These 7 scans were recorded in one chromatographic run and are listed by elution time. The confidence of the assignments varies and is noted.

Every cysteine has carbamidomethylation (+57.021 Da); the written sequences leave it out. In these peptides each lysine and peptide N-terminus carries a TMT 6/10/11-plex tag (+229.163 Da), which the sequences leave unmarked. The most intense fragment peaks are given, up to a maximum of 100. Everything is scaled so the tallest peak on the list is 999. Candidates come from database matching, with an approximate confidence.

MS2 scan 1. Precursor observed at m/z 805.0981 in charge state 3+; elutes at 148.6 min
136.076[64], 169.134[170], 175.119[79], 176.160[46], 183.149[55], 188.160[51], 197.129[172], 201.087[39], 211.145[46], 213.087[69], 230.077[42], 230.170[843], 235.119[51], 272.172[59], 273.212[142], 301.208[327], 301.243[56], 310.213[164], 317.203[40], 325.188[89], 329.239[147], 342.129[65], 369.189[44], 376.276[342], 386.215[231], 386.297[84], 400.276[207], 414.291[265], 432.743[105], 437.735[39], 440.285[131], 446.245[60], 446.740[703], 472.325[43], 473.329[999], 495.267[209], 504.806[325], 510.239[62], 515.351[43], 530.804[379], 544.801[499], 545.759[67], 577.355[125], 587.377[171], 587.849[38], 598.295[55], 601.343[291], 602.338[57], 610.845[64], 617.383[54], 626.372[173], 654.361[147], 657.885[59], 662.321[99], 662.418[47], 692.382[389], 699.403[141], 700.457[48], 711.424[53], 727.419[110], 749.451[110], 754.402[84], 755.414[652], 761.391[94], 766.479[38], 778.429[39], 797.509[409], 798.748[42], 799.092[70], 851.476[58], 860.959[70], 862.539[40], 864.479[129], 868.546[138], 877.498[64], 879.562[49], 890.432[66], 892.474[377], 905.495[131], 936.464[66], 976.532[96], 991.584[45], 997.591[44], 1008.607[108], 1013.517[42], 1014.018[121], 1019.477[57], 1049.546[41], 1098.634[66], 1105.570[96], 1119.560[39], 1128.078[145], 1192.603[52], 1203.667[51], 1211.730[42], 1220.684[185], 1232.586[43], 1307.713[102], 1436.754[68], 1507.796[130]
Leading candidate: ALYDNVAESPDELSFRK as its M+1 isotope (0.99)
Peak assignments:
136.076 Imm-Y
230.170 whole tag
273.212 a1
301.208 b1
342.129 internal PDE
376.276 y1
386.297 a2
414.291 b2
440.285 y5(2+)
504.806 y6(2+)
515.351 y2-NH3
577.355 b3
602.338 y8-NH3(2+)
610.845 y8(2+)
654.361 y9(2+)
662.418 y3-NH3
692.382 b4
749.451 y4-NH3
754.402 y11(2+)
766.479 y4
799.092 p-NH3(3+)
860.959 y13(2+)
862.539 y5-NH3
877.498 a6
879.562 y5
905.495 b6
976.532 b7
991.584 y6-NH3
1008.607 y6
1105.570 b8
1192.603 b9
1203.667 y8-NH3
1220.684 y8
1307.713 y9
1436.754 y10
1507.796 y11

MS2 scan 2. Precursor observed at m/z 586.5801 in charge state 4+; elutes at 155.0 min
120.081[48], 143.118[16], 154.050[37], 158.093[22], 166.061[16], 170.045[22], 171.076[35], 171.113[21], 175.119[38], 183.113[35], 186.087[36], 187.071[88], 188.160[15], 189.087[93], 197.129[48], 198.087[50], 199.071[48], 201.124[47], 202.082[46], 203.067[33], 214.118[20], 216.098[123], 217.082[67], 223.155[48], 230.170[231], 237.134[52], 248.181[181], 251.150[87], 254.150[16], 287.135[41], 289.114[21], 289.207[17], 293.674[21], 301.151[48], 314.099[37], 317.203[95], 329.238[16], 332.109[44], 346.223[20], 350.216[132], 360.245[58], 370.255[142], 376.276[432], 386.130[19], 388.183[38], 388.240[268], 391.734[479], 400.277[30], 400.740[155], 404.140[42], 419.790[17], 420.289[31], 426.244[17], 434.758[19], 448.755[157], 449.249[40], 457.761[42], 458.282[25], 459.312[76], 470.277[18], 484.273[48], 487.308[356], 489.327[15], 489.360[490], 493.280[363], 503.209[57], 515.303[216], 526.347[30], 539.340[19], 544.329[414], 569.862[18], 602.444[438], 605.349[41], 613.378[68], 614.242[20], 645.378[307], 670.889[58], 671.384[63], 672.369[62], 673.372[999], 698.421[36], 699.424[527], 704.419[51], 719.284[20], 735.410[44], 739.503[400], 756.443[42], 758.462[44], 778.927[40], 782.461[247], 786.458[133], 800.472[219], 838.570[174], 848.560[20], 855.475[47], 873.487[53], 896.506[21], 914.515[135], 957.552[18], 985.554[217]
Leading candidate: SAVGELSEDSSNVVHLIK as its M+1 isotope (0.99)
Peak assignments:
143.118 internal AV-CO
171.113 internal AV
183.113 internal LS-H2O
187.071 internal GE
189.087 internal SE-CO
199.071 internal SE-H2O
201.124 internal LS
202.082 internal SN
203.067 internal DS
214.118 internal NV
217.082 internal SE
223.155 internal HL-CO
230.170 whole tag
237.134 internal VH
251.150 internal HL
289.114 internal SSN
289.207 a1
301.151 internal SNV
314.099 internal SED-H2O
317.203 b1
332.109 internal SED
350.216 internal VHL
360.245 a2
370.255 y4(2+)
376.276 y1
388.183 internal SSNV
388.240 b2
404.140 internal DSSN
419.790 y5(2+)
420.289 y5(2+) iso1
459.312 a3
487.308 b3
489.360 y2
526.347 y7(2+)
544.329 b4
569.862 y8(2+)
602.444 y3
613.378 y9(2+)
645.378 a5
670.889 y10(2+)
671.384 y10(2+) iso1
673.372 b5
735.410 y11(2+)
739.503 y4
758.462 a6
778.927 y12(2+)
786.458 b6
838.570 y5
855.475 b7-H2O
873.487 b7

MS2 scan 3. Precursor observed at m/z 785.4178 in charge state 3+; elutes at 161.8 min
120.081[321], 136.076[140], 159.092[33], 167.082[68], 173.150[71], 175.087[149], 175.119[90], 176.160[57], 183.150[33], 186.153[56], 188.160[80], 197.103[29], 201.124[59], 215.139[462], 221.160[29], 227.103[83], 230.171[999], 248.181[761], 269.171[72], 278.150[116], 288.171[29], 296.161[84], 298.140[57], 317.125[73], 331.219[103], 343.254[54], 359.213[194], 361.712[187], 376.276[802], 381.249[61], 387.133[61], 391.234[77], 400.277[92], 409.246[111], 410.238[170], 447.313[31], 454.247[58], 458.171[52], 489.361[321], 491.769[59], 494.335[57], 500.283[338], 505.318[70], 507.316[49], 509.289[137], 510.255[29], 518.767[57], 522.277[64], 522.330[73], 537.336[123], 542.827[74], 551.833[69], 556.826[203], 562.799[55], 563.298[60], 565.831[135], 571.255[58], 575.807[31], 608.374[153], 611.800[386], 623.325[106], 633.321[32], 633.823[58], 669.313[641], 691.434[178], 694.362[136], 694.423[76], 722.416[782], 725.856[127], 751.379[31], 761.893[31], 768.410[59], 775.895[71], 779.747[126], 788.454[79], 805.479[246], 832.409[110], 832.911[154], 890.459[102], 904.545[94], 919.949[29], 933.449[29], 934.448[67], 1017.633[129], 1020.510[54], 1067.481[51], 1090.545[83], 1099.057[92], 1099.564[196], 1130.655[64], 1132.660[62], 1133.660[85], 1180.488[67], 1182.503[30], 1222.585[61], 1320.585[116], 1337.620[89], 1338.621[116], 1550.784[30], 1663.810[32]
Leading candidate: EYTAGREADDIVNW[Oxidation]LK (0.90)
Peak assignments:
136.076 Imm-Y
159.092 Imm-W
230.171 whole tag
331.219 a1
359.213 b1
376.276 y1
454.247 b6(2+)
489.361 y2
510.255 b7-NH3(2+)
518.767 b7(2+)
522.277 b2
611.800 b9(2+)
623.325 b3
669.313 b10(2+)
691.434 y3
694.362 b4
725.856 b11(2+)
751.379 b5
779.747 p-NH3(3+)
788.454 y4-NH3
805.479 y4
832.409 b13(2+)
832.911 b13(2+) iso1
890.459 b6-NH3
904.545 y5
933.449 b14(2+)
1017.633 y6
1090.545 b8-NH3
1132.660 y7
1133.660 y7 iso1
1222.585 b9
1320.585 b10-NH3
1337.620 b10
1338.621 b10 iso1
1663.810 b13

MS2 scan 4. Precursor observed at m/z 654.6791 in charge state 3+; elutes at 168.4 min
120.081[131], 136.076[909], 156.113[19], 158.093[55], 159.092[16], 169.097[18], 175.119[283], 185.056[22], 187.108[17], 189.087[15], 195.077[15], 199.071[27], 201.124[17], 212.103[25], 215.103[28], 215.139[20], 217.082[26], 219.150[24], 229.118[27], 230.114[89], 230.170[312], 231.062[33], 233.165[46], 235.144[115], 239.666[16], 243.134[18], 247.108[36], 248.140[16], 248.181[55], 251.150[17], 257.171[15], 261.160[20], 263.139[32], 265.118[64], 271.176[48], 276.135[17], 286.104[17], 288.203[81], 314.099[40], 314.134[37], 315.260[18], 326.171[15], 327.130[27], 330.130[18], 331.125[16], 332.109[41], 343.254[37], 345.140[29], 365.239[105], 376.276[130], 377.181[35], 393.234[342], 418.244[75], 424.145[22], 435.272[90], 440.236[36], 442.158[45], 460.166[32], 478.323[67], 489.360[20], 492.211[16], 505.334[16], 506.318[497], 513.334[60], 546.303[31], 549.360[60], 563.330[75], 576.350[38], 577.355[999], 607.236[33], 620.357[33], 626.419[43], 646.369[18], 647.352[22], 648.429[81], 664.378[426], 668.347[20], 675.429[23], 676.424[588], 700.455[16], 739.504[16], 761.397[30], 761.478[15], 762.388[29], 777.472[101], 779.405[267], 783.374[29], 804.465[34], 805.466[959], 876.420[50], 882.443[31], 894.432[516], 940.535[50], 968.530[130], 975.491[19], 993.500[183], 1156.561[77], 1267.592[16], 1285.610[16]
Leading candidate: YIAVEYVDDTQFLR as its M+1 isotope (0.99)
Peak assignments:
120.081 Imm-F
136.076 Imm-Y
158.093 y1-NH3
175.119 y1
187.108 internal VD-CO
189.087 internal DT-CO
199.071 internal DT-H2O
201.124 internal VE-CO
212.103 internal TQ-H2O
215.103 internal VD
217.082 internal DT
229.118 internal VE
230.114 internal TQ
230.170 whole tag
231.062 internal DD
233.165 internal FL-CO
235.144 internal YV-CO
248.140 internal QF-CO
261.160 internal FL
263.139 internal YV
271.176 y2-NH3
276.135 internal QF
288.203 y2
314.099 internal DDT-H2O
327.130 internal DTQ-H2O
330.130 internal VDD
332.109 internal DDT
345.140 internal DTQ
365.239 a1
377.181 internal TQF
393.234 b1
418.244 y3-NH3
435.272 y3
460.166 internal DDTQ
478.323 a2
492.211 internal DTQF
506.318 b2
546.303 y4-NH3
549.360 a3
563.330 y4
577.355 b3
646.369 y5-H2O
647.352 y5-NH3
648.429 a4
664.378 y5
676.424 b4
761.397 y6-H2O
777.472 a5
779.405 y6
805.466 b5
876.420 y7-H2O
894.432 y7
940.535 a6
968.530 b6
975.491 y8-H2O
993.500 y8
1156.561 y9
1267.592 y10-H2O
1285.610 y10

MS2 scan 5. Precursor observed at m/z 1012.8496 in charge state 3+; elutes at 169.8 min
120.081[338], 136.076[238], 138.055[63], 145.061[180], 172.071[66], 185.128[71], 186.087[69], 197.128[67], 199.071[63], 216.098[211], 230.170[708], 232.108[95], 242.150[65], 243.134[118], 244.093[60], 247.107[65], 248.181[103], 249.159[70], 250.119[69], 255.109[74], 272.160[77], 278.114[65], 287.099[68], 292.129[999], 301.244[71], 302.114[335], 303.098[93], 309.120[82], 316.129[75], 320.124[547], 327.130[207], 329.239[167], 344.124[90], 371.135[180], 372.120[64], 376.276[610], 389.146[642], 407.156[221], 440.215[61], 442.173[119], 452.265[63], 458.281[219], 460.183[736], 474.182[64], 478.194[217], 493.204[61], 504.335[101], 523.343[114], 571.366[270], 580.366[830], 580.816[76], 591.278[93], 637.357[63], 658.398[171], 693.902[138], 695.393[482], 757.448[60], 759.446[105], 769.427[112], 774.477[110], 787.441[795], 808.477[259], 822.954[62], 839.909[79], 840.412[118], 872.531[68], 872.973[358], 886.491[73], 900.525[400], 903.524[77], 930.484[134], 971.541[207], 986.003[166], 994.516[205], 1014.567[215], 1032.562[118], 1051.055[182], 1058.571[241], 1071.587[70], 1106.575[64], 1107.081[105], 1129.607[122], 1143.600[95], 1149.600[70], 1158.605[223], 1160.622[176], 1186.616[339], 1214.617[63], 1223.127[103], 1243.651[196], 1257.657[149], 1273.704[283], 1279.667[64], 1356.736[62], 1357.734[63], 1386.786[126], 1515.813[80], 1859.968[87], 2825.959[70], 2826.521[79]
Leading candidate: VELSEINGDAGSNYINASYIDGFK as its M+2 isotope (0.70) or VELSEINGDAGSN[Deamidated]YINASYIDGFK as its M+1 isotope (0.25)
The extra dalton could be deamidation or an isotope peak.
Peak assignments, taking the likeliest candidate:
120.081 Imm-F
136.076 Imm-Y
216.098 internal AGS
230.170 whole tag
244.093 internal GDA
287.099 internal NGD
301.244 a1
320.124 internal DGF
329.239 b1
376.276 y1
458.281 b2
523.343 y2
571.366 b3
580.366 y3
658.398 b4
695.393 y4
759.446 a5
769.427 b5-H2O
787.441 b5
808.477 y5
872.531 a6
900.525 b6
971.541 y6
1014.567 b7
1058.571 y7
1071.587 b8
1129.607 y8
1186.616 b9
1243.651 y9
1257.657 b10
1356.736 y10
1357.734 y10 iso1

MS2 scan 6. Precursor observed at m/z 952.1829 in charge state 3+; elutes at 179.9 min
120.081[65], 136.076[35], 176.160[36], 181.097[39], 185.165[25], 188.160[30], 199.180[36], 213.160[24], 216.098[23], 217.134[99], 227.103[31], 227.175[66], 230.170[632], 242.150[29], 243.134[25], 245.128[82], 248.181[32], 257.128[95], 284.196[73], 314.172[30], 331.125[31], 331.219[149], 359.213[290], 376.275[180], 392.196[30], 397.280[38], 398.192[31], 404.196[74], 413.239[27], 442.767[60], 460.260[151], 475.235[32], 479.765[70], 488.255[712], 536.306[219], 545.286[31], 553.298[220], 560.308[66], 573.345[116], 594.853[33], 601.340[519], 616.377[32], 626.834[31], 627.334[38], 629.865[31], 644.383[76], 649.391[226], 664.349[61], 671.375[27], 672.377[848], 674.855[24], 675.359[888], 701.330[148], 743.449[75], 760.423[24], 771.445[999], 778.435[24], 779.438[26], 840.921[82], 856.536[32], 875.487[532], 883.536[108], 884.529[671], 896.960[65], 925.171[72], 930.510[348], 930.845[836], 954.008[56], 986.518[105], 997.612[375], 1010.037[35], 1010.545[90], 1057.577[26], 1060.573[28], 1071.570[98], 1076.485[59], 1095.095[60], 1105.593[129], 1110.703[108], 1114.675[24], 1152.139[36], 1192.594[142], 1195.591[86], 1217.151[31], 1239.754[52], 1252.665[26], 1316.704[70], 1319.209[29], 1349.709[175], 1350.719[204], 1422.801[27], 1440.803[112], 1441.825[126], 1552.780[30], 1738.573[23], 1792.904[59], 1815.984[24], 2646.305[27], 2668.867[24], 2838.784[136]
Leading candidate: EELAVLLLQSDPFFM[Oxidation]PEICK as its M+1 isotope (0.95) or EELAVLLLQSDP[Oxidation]FFMPEICK as its M+1 isotope (0.05)
Same sequence; the site is what is uncertain.
Peak assignments, taking the likeliest candidate:
120.081 Imm-F
185.165 internal VL-CO
199.180 internal LL-CO
213.160 internal VL
216.098 internal QS
217.134 internal PF-CO
227.103 internal PE
227.175 internal LL
230.170 whole tag
242.150 internal LQ
243.134 internal EL
245.128 internal PF
284.196 internal LAV
314.172 internal ELA
331.125 internal QSD
331.219 a1
359.213 b1
376.275 y1
392.196 internal PFF
397.280 internal LAVL
413.239 internal ELAV
460.260 a2
488.255 b2
536.306 y2
573.345 a3
601.340 b3
644.383 a4
649.391 y3
672.377 b4
743.449 a5
760.423 y4-H2O
771.445 b5
778.435 y4
779.438 y4 iso1
856.536 a6
875.487 y5
884.529 b6
930.510 p-CH4SO(3+)
930.845 p-CH4SO(3+) iso1
997.612 b7
1105.593 y7-CH4SO
1110.703 b8
1252.665 y8-CH4SO
1349.709 y9-CH4SO
1350.719 y9-CH4SO iso1
1422.801 b11-H2O
1440.803 b11
1792.904 y13-CH4SO

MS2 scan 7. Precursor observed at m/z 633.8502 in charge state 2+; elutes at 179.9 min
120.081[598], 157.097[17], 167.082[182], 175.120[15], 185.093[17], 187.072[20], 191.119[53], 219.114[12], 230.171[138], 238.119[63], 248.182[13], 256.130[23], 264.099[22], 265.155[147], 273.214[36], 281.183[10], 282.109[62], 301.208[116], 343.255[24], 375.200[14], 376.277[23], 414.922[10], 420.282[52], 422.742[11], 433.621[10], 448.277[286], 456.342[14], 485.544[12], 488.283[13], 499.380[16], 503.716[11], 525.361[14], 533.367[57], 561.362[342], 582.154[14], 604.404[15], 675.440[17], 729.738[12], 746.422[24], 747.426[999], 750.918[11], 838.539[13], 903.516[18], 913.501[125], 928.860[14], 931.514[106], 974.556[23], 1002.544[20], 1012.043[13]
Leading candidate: AFLADPSAFV (0.99)
Peak assignments:
120.081 Imm-F
157.097 internal PS-CO
167.082 internal PS-H2O
185.093 internal PS
187.072 internal AD
191.119 internal AF-CO
219.114 internal AF
230.171 whole tag
238.119 internal PSA-H2O
256.130 internal PSA
265.155 y2
273.214 a1
301.208 b1
420.282 a2
448.277 b2
533.367 a3
561.362 b3
747.426 b5
903.516 a7
913.501 b7-H2O
931.514 b7
974.556 a8
1002.544 b8

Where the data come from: Sample species: Homo sapiens. Recorded for this sample: material: lung tissue; clinical group: never-smoker lung adenocarcinoma without EGFR or ALK alteration; extract: tryptic peptides, high-pH reversed-phase fraction, global proteome; fraction: 12. Proteolytic enzyme: trypsin. Peptides were fragmented with HCD and the spectra were recorded on Q Exactive.